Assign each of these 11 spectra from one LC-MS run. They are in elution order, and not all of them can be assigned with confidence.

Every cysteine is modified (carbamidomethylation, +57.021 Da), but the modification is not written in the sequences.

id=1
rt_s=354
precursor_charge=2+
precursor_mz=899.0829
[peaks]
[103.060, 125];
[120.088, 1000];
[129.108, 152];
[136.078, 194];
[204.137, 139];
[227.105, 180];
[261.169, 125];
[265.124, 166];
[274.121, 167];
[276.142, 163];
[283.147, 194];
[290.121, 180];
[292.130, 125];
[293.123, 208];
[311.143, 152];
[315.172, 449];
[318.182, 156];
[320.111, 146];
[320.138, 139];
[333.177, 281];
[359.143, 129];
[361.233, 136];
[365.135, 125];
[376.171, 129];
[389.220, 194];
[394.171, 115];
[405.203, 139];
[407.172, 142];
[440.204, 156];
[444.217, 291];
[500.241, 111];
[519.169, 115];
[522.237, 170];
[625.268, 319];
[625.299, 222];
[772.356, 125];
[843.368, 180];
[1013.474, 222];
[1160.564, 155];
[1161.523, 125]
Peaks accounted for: no assignments
Hits: unassigned

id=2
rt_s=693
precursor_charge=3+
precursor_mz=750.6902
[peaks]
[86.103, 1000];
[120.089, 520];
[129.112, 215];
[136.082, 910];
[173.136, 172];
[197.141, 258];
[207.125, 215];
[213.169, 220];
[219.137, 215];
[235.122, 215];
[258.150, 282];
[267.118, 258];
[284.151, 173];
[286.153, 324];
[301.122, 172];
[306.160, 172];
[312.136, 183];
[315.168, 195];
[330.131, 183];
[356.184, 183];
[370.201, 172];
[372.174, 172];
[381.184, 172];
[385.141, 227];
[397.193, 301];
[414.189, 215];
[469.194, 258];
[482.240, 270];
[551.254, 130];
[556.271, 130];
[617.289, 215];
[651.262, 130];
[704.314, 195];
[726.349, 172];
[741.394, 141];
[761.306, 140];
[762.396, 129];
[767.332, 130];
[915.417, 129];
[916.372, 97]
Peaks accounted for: no assignments
Hits: unassigned

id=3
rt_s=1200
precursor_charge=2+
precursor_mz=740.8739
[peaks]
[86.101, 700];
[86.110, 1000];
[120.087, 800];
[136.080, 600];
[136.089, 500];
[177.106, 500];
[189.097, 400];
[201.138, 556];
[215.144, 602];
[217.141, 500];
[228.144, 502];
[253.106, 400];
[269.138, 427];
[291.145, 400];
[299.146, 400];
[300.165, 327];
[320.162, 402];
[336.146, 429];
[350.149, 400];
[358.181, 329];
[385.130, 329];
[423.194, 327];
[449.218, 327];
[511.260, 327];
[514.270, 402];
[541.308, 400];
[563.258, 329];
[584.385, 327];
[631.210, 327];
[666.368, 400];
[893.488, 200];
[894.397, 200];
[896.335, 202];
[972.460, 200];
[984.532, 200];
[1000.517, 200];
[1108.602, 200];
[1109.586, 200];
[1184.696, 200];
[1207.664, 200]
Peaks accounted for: no assignments
Hits: not identified

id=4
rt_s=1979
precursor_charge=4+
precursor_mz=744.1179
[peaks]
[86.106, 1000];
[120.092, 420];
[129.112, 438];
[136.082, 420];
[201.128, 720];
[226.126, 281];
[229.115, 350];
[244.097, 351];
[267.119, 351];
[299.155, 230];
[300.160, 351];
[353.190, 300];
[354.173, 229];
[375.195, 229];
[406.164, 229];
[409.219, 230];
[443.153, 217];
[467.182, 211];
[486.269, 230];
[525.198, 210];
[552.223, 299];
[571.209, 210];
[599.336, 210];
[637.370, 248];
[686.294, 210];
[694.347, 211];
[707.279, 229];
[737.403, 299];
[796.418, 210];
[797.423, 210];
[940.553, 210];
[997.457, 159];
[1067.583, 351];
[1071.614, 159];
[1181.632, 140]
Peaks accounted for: no assignments
Hits: not identified

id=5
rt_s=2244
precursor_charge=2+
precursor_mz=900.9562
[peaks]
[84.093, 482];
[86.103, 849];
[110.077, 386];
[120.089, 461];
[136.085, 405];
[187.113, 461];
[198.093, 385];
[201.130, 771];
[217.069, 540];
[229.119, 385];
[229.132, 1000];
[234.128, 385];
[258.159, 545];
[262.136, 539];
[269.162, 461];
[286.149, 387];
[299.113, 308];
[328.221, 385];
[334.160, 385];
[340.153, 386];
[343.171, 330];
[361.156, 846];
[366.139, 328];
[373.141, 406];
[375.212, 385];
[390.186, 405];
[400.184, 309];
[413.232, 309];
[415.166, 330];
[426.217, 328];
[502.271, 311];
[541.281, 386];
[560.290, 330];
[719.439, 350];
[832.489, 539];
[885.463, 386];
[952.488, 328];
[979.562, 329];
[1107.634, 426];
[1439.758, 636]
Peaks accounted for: no assignments
Hits: unidentified

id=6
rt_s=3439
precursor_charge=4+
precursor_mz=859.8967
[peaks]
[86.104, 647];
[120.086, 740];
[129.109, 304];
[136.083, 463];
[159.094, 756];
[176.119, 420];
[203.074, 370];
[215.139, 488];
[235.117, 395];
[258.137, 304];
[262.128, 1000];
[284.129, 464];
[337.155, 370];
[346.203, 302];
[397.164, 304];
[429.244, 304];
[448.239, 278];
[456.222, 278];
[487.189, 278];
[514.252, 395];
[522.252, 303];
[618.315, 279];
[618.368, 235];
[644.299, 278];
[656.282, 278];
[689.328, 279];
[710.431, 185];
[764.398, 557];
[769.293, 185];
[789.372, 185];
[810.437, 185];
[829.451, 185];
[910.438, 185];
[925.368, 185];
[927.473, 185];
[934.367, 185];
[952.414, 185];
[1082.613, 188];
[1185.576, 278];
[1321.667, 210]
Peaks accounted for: no assignments
Hits: unassigned

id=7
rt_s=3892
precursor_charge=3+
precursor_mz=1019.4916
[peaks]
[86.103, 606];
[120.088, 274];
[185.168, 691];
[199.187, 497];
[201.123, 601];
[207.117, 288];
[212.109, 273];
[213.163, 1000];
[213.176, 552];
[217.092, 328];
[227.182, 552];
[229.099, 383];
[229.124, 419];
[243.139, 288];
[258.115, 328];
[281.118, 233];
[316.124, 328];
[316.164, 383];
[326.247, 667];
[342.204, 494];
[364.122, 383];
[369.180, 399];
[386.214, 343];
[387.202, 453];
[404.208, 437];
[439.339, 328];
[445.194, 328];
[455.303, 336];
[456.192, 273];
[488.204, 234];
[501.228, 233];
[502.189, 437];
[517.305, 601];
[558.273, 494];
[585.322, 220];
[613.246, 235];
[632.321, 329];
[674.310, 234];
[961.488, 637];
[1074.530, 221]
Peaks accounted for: no assignments
Hits: no reliable match

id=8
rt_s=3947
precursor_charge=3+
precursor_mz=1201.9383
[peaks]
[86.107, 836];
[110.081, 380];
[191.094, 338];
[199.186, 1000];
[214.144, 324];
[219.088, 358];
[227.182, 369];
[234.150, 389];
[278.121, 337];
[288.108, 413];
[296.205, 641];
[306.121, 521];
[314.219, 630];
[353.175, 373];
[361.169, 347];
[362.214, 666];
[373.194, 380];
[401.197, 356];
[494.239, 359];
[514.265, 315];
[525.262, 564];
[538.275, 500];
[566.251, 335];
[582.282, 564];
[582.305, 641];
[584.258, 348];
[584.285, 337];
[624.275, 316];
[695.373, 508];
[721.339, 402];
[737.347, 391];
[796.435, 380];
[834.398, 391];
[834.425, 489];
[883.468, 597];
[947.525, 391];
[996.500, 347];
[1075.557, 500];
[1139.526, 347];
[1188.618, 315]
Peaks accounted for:
  234.150 y2
  362.214 y4
  525.262 y5
  582.282 y6
  695.373 y7
  796.435 y8
  883.468 y9
  996.500 y10
  278.121 int. GYG
Hits:
  IVSMSPPSSGGTHLIQILNVM[Oxidation]ENADLSTLGYGASK - 0.40
  IVSM[Oxidation]SPPSSGGTHLIQILNVMENADLSTLGYGASK - 0.20
  another sequence or form - 0.40
These differ only in where the modification sits.

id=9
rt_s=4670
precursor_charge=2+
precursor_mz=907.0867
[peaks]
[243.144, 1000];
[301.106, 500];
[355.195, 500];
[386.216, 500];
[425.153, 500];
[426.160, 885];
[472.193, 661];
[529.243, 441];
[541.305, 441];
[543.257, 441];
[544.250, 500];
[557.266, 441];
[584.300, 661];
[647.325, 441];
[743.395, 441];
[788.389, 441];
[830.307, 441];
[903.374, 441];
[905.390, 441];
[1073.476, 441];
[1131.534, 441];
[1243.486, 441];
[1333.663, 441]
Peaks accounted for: no assignments
Hits: unknown

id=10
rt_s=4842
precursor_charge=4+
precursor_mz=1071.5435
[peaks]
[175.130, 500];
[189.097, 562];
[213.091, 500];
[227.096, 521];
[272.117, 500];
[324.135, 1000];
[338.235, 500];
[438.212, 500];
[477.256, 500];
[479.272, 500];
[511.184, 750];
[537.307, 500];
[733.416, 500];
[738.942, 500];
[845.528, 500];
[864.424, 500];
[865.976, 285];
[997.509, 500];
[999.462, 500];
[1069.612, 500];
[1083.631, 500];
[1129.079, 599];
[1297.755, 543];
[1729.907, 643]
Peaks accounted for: no assignments
Hits: no reliable match

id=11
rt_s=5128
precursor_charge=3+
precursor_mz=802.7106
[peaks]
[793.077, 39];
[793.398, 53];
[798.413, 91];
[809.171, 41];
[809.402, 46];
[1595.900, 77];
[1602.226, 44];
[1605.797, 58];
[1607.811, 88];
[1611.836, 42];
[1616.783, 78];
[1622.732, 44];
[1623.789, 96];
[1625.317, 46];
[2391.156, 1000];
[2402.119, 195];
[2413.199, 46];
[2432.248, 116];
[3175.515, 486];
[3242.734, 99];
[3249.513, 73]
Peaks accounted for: no assignments
Hits: unknown

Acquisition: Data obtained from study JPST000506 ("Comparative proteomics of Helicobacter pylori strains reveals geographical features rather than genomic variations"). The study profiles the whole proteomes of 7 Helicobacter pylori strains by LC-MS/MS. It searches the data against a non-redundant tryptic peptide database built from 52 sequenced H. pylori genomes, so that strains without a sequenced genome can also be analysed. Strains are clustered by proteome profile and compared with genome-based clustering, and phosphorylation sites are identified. Experimental condition: organism: Helicobacter pylori. Digest: trypsin.